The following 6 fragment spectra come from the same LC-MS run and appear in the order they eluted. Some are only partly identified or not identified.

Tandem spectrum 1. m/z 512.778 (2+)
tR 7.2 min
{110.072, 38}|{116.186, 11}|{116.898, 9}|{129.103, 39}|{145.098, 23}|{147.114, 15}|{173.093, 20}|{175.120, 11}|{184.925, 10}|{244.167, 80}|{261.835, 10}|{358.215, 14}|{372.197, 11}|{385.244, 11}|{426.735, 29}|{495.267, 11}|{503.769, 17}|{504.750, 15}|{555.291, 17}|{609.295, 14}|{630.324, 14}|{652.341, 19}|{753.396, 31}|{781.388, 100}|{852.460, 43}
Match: TAPREPEPK, probability 0.99
PTMs: none
Molecular formula: C44H73N13O15
Explained intensity: 71%
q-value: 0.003
Protein: Translation initiation factor IF-2 (infB, A0A1M6B4N7)
Order not fixed by the main ion series: T1-A2, P3-E5
Identified fragments: 781.388 is b7; 244.167 is y2; 852.460 is y7; 129.103 is y1-H2O; 753.396 is a7; 426.735 is y7(2+); 145.098 is a2; 173.093 is b2; 652.341 is b6; 503.769 is p-H2O(2+); 555.291 is b5; 147.114 is y1

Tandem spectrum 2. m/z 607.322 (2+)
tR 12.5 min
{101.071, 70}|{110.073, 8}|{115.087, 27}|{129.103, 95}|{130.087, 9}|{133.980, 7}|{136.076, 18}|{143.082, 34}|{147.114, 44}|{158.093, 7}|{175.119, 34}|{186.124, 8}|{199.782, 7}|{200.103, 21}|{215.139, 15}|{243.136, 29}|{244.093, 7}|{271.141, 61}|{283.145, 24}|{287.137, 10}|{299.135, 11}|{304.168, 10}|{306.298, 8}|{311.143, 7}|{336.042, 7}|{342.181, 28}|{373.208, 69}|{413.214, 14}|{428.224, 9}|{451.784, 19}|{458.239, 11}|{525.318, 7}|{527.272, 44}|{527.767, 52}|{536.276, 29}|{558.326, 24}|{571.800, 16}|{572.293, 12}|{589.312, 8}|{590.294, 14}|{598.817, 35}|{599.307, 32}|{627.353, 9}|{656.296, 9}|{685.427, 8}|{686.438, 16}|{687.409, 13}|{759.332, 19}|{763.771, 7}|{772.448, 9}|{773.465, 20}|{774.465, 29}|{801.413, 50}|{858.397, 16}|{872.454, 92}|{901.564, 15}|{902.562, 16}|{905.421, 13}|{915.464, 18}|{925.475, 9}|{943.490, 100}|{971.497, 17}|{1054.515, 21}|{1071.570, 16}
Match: AAQAANEGKPEK, probability 0.90
PTMs: none
Molecular formula: C50H84N16O19
Explained intensity: 61%
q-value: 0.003
Protein: Elongation factor Ts (tsf, A0A1M6B2X9)
Order not fixed by the main ion series: N6-E7, G8-K9, P10-E11
Identified fragments: 943.490 is y9; 129.103 is y1-H2O; 872.454 is y8; 101.071 is imm(Q); 373.208 is y3; 271.141 is b3; 527.767 is y10-NH3(2+); 801.413 is y7; 527.272 is y10-H2O(2+); 147.114 is y1; 143.082 is b2; 536.276 is y10(2+); 342.181 is b4; 115.087 is a2; 558.326 is y5; 1054.515 is y10-NH3; 200.103 is internal AQ; 571.800 is y11(2+); 413.214 is b5; 925.475 is y9-H2O; 130.087 is y1-NH3; 656.296 is b7; 186.124 is internal GK; 244.093 is internal NE

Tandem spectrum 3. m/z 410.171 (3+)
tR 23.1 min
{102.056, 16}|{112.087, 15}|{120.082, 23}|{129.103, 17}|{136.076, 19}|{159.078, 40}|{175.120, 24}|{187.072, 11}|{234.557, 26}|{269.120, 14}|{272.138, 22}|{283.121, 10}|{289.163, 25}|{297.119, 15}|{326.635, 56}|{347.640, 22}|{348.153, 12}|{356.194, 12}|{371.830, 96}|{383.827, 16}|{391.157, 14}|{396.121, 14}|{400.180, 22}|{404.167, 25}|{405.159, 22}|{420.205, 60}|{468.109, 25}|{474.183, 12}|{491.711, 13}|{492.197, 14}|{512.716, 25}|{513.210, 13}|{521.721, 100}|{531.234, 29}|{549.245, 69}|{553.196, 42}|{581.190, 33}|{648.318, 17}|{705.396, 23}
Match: DAGADLVEMNR and a calcium ion in place of two protons (+37.947 Da), position not fixed by the fragments, probability 0.90
Protein: Iron-sulfur cluster-binding protein (SAMN02745219_00336, A0A1M6B7J8)
Identified fragments: 521.721 is y9(2+); 371.830 is y10(3+); 549.245 is y4; 420.205 is y3; 553.196 is a6; 159.078 is a2; 581.190 is b6; 531.234 is y4-H2O; 468.109 is b5; 512.716 is y9-H2O(2+); 289.163 is y2; 404.167 is p-H2O(3+); 175.120 is y1; 272.138 is y2-NH3; 648.318 is y5; 102.056 is imm(E); 112.087 is imm(R-NH3); 297.119 is b4-H2O; 513.210 is y9-NH3(2+); 187.072 is b2

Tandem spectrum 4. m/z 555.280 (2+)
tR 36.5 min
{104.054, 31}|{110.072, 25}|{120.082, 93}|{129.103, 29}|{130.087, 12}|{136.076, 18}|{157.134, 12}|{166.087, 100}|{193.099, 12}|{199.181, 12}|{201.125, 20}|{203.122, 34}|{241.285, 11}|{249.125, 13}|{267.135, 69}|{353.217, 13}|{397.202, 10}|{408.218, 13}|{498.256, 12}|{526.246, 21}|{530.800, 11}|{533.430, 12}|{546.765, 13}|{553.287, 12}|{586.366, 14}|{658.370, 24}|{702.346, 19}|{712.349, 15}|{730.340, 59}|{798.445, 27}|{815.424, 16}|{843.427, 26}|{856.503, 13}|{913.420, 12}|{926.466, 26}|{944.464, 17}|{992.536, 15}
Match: MVGHTGFLTF, probability 0.65; alternatively something else, probability 0.35
Identified fragments: 166.087 is y1; 120.082 is imm(F); 267.135 is y2; 730.340 is b7; 203.122 is a2; 104.054 is imm(M); 926.466 is b9-H2O; 843.427 is b8; 110.072 is imm(H); 526.246 is b5; 702.346 is a7; 944.464 is b9; 815.424 is a8; 249.125 is y2-H2O; 546.765 is p-NH3(2+); 498.256 is a5

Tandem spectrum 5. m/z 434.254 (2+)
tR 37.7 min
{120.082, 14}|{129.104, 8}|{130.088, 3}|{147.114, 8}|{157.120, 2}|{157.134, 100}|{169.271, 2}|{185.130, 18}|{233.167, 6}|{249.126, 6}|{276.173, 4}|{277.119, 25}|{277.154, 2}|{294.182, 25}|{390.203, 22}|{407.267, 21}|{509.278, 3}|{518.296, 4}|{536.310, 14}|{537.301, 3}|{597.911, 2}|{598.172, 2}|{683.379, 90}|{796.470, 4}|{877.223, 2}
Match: AIFELFK, probability 0.99
PTMs: none
Molecular formula: C44H66N8O10
Explained intensity: 95%
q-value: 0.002
Protein: Carbon monoxide dehydrogenase (SAMN02745219_00981, A0A1M6DNC7)
Order not fixed by the main ion series: none
Identified fragments: 157.134 is a2; 683.379 is y5; 294.182 is y2; 277.119 is internal FE; 390.203 is internal IFE; 407.267 is y3; 185.130 is b2; 120.082 is imm(F); 536.310 is y4; 129.104 is y1-H2O; 147.114 is y1; 249.126 is internal FE-CO; 796.470 is y6; 518.296 is y4-H2O; 276.173 is y2-H2O; 130.088 is y1-NH3; 277.154 is y2-NH3

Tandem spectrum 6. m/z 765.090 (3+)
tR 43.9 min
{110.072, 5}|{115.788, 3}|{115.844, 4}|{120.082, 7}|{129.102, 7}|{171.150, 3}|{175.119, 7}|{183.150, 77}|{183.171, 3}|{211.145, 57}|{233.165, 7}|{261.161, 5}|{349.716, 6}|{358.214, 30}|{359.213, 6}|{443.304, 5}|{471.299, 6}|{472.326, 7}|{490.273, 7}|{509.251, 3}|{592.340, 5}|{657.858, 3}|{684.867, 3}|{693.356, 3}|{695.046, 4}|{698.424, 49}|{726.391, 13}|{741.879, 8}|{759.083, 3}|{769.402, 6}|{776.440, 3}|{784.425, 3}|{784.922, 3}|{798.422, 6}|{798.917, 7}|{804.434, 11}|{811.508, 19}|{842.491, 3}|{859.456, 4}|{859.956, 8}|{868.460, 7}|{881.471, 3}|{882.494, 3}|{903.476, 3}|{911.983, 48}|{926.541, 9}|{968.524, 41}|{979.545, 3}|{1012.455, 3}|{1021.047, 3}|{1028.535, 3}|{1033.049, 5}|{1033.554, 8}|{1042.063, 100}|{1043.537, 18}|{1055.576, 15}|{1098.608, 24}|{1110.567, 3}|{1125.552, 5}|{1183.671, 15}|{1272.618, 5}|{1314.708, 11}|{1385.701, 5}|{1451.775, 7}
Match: PLFLSQGVHMKEDIPEILAR, probability 0.99
PTMs: none
Molecular formula: C104H169N27O29S
Explained intensity: 87%
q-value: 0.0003
Protein: CbiX protein (SAMN02745219_00948, A0A1M6DKB4)
Order not fixed by the main ion series: G7-V8, P15-E16, I17-A19
Identified fragments: 1042.063 is y18(2+); 183.150 is a2; 211.145 is b2; 698.424 is y6; 911.983 is y16(2+); 968.524 is y17(2+); 358.214 is b3; 1098.608 is y19(2+); 811.508 is y7; 1183.671 is y10; 1055.576 is y9; 726.391 is y12(2+); 804.434 is y14(2+); 1314.708 is y11; 926.541 is y8; 741.879 is b13(2+); 859.956 is y15-NH3(2+); 1033.554 is y18-NH3(2+); 120.082 is imm(F); 868.460 is y15(2+); 175.119 is y1; 1451.775 is y12; 472.326 is y4; 233.165 is internal LF-CO; 490.273 is b9(2+); 798.917 is b14(2+) isotope; 349.716 is y6(2+); 471.299 is b4; 798.422 is b14(2+); 261.161 is internal LF; 110.072 is imm(H); 592.340 is y10(2+); 1033.049 is y18-H2O(2+); 443.304 is a4; 859.456 is y15-H2O(2+); 695.046 is y18(3+); 979.545 is b9; 657.858 is y11(2+); 1110.567 is b10; 903.476 is y16-NH3(2+); 759.083 is p-H2O(3+); 842.491 is b8

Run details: Sample from Desulfofundulus sp. TPOSR. Sample conditions: strain: TPOSR (DSM 110707); genome: GCF_011393055.1; material: cells; treatment: lactate (20 mM) as electron donor; time: mid-exponential phase. Proteolysis: trypsin. Acquisition details: instrument Orbitrap Exploris 480, fragmentation HCD.